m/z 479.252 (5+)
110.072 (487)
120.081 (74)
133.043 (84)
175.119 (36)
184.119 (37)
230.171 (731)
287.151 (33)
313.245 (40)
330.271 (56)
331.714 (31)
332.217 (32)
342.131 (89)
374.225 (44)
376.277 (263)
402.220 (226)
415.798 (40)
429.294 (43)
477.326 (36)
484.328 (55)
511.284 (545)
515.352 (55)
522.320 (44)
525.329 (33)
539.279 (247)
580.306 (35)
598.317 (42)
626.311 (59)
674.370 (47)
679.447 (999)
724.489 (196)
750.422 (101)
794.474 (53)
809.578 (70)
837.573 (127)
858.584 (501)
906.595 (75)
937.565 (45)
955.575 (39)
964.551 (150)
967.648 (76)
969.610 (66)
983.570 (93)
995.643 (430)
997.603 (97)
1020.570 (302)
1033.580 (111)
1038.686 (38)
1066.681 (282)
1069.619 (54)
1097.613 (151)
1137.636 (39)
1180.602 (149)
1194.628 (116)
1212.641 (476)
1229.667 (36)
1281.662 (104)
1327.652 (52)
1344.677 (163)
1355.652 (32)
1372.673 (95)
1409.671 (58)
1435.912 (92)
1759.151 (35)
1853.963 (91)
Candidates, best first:
1. [TMT6plex]-DGHSK[TMT6plex]NDC[Carbamidomethyl]PEDFRK[TMT6plex] [0.99]
PTMs: a TMT 6/10/11-plex tag on the N-terminus, a TMT 6/10/11-plex tag on K5, carbamidomethylation on C8 and a TMT 6/10/11-plex tag on K14
Elemental formula: C93[13C]12H165N26[15N]3O32S
Calculated monoisotopic mass: 2391.2210 Da
Share of listed intensity explained: 64%
Bonds covered: 10 of 13
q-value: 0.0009
Species: Homo sapiens
Observed mass: 2391.224 Da
Order not shown by the fragments: D1-G2, P9-E10, F12-R13
Peak identities:
mz,ion
376.277,y1
679.447,y3
794.474,y4
1020.570,y6
1180.602,y7
1409.671,y9
1853.963,y11
402.220,b2
539.279,b3
626.311,b4
983.570,b5
1097.613,b6
1212.641,b7
1372.673,b8
515.352,y2-NH3
331.714,y3-NH3^2+
1194.628,b7-H2O
598.317,b7-NH3^2+
1355.652,b8-NH3
374.225,a2
511.284,a3
955.575,a5
1069.619,a6
1344.677,a8
342.131,int PED
674.370,int SK[TMT6plex]ND
110.072,imm H
120.081,imm F
133.043,imm C(cam)
230.171,whole tag

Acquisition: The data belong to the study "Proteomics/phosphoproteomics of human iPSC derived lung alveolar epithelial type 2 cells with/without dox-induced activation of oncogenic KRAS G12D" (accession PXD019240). Derived from Homo sapiens. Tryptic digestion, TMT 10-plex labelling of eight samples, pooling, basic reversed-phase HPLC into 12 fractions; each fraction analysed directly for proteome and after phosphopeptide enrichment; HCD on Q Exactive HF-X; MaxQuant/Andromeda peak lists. Experimental condition: strain: iPSC line with NKX2-1 GFP and SFTPC tdTomato reporters; material: iPSC-derived alveolar epithelial type 2 cells; genotype: doxycycline-inducible KRAS G12D in AAVS1; extract: whole proteome; tmt mix: doxycycline vs vehicle. Proteins were subjected to digestion with trypsin. What were the spectra measured on? Q Exactive HF-X. Fragments with a clear isotope pattern were recalculated as singly charged ions.